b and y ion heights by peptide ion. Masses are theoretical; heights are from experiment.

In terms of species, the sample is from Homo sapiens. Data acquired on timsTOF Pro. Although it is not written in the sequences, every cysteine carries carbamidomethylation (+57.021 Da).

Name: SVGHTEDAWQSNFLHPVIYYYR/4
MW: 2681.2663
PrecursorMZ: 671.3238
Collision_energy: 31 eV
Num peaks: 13
363.656 810 b7(2+)
555.790 747 y8(2+)
599.760 755 b11(2+)
611.278 161 b6
726.305 377 b7
730.315 768 b13(2+)
742.888 782 y11(2+)
786.404 999 y12(2+)
797.342 643 b8
850.433 671 y13(2+)
876.461 657 y6
973.514 643 y7
983.422 272 b9

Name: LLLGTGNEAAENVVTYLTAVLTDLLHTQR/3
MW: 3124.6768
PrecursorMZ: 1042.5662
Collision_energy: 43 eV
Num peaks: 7
498.329 999 b5
541.284 509 y4
669.393 689 b7
740.928 969 y13(2+)
1096.611 549 y9
1195.679 549 y10
1229.153 430 y22(2+)

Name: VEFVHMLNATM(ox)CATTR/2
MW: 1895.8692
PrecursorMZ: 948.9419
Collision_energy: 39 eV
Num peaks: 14
376.187 601 b3
475.255 503 b4
608.282 511 y5
612.314 503 b5
743.354 496 b6
755.317 601 y6
856.365 999 y7
856.439 864 b7
927.402 668 y8
970.482 390 b8
1041.445 98 y9
1142.566 481 b10
1154.529 285 y10
1285.570 593 y11

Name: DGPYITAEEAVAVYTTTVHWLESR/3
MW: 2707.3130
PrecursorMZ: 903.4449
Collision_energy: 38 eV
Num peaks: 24
262.151 767 y2
433.172 591 b4
504.278 719 y4
514.270 999 y8(2+)
546.256 700 b5
615.317 786 y10(2+)
647.304 469 b6
690.357 420 y5
718.341 165 b7
781.902 840 y13(2+)
827.416 268 y6
831.436 749 y14(2+)
847.383 262 b8
866.954 573 y15(2+)
926.484 505 y7
931.476 676 y16(2+)
995.997 475 y17(2+)
1031.516 865 y18(2+)
1082.039 457 y19(2+)
1128.580 585 y9
1138.582 323 y20(2+)
1229.627 201 y10
1392.691 487 y11
1479.700 213 b14